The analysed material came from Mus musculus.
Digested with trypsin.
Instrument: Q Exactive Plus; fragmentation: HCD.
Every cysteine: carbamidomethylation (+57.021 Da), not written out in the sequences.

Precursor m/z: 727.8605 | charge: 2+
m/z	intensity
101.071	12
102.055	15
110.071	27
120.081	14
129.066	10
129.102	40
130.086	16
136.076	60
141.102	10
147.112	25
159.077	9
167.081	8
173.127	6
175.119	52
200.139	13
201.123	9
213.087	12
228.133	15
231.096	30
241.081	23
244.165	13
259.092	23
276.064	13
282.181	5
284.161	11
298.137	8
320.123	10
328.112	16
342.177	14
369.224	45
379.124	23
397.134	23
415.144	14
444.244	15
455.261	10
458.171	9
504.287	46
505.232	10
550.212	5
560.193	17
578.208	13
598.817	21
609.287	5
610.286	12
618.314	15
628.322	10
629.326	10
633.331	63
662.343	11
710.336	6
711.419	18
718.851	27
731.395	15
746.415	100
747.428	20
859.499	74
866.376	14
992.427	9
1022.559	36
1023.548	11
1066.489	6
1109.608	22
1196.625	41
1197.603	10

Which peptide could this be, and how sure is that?
EESSYLLESNRK (99%)

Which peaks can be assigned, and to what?
147.112 [y1] | 504.287 [y4] | 633.331 [y5] | 746.415 [y6] | 859.499 [y7] | 1022.559 [y8] | 1196.625 [y10] | 598.817 [y10++] | 259.092 [b2] | 129.102 [y1-H2O] | 130.086 [y1-NH3] | 241.081 [b2-H2O] | 328.112 [b3-H2O] | 415.144 [b4-H2O] | 578.208 [b5-H2O] | 102.055 [a1] | 231.096 [a2] | 718.851 [precursor-H2O++] | 136.076 [imm(Y)]

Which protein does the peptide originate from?
Protein RUFY3 (Rufy3, Q9D394), residues 318 to 329.

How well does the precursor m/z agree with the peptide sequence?
A theoretical m/z of 727.8597 puts the error at +1.1 ppm.

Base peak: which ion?
m/z 746.415 is identified as y6, representing the last 6 residues (LESNRK), charge 1+.

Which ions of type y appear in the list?
y1, y4, y5, y6, y7, y8 and y10.